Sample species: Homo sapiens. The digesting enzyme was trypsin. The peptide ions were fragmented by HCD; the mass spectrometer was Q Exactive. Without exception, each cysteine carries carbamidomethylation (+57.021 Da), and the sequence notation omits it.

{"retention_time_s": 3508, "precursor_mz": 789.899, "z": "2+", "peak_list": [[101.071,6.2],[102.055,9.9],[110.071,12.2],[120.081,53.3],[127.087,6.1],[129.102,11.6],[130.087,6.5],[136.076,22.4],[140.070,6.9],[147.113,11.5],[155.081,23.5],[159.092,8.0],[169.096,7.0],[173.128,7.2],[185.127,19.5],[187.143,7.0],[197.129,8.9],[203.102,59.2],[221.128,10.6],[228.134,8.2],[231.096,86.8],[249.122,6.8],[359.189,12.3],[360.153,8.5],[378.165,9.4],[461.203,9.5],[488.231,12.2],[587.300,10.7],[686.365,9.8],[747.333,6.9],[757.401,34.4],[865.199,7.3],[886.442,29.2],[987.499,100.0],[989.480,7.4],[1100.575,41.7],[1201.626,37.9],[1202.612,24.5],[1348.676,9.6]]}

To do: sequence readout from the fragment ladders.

The precursor, m/z 789.899 with charge state 2+, has neutral mass 1577.783 Da.

In the y series, reading runs from the C-terminus and begins at water plus a proton (19.018):
y1 185.127: +166.109 = R(+10.01)
y3 359.189: +174.062 = tentatively S + S
y4 488.231: +129.042 = E
y5 587.300: +99.069 = V
y6 686.365: +99.065 = V
y7 757.401: +71.036 = A
y8 886.442: +129.041 = E
y9 987.499: +101.057 = T
y10 1100.575: +113.076 = L/I
y11 1201.626: +101.051 = T
y12 1348.676: +147.050 = F
What is left from the last y ion to MH+: 230.11 = a gap that fits M + V (order open)

Here is the b series, read from the N-terminus and starting from a proton (1.007):
b2 231.096: +230.089 = a gap that fits E + T (order open)
b3 378.165: +147.069 = F

Result: (230.089 Da)FTLTEAVVE(174.062 Da)R(+10), incomplete where a mass is shown. Mass does not tell L from I, so L stands for either.

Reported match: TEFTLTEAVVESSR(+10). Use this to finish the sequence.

230.089: TE, 230.090 by calculation
174.062: SS, 174.064 by calculation
Peptide mass: 1577.781 Da (calculated).

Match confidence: almost certain
Fragment ions:
* 102.06 = immonium E
* 120.08 = immonium F
* 185.13 = y1
* 203.10 = a2
* 221.13 = int(FT-CO)
* 231.10 = b2
* 249.12 = int(FT)
* 359.19 = y3
* 360.15 = b3-H2O
* 378.17 = b3
* 461.20 = b4-H2O
* 488.23 = y4
* 587.30 = y5
* 686.37 = y6
* 757.40 = y7
* 886.44 = y8
* 987.50 = y9
* 1100.58 = y10
* 1201.63 = y11
* 1348.68 = y12